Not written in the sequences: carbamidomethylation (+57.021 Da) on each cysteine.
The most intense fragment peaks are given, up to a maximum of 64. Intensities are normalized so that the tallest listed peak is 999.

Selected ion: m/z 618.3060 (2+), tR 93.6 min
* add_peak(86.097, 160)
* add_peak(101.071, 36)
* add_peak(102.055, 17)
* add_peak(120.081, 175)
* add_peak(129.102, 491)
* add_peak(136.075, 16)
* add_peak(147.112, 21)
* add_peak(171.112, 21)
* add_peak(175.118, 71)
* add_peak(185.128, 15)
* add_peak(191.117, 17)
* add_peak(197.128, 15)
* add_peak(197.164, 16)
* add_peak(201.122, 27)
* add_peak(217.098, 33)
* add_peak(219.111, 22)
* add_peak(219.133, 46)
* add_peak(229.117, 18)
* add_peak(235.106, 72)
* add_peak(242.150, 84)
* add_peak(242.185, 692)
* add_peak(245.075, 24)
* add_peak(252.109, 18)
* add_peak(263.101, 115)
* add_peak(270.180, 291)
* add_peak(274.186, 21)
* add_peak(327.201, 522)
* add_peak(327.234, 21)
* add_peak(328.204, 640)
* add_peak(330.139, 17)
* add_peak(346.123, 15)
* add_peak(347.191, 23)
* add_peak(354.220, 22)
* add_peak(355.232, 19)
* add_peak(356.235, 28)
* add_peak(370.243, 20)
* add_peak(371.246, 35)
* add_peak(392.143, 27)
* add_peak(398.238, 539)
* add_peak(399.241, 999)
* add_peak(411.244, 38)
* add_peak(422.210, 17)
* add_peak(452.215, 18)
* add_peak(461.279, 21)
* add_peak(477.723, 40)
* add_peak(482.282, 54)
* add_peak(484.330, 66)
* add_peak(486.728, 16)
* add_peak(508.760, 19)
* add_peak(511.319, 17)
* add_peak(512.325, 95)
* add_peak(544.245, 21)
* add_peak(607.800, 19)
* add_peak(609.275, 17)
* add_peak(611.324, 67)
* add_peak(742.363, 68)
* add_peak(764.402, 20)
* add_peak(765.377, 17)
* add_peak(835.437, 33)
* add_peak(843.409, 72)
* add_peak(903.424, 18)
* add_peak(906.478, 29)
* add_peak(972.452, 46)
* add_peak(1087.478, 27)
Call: NSQAANYAQLR, probability 90%
PTMs: none
Error: -6.5 ppm
Explained intensity: 6%
Neutral mass: 1234.597 Da
Order taken from the database: N1-Q3, N6-L10
Peak assignments:
86.10 immonium L/I
101.07 immonium Q
136.08 immonium Y
175.12 y1
330.14 b3
764.40 y6
835.44 y7
906.48 y8
Another precursor seems to contribute: FDETMEAHVR, 2+, precursor 617.78. Ions: b2 263.10, y2 274.19, b3 392.14, y3 411.24, y4 482.28, y5 611.32, y6 742.36, y7 843.41, y8 972.45, y9 1087.48

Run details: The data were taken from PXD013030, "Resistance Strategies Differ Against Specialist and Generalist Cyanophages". Sample conditions: organism: Synechococcus; treatment: cyanophage infection. Digestion: trypsin. How were the spectra acquired? On Q Exactive, using HCD.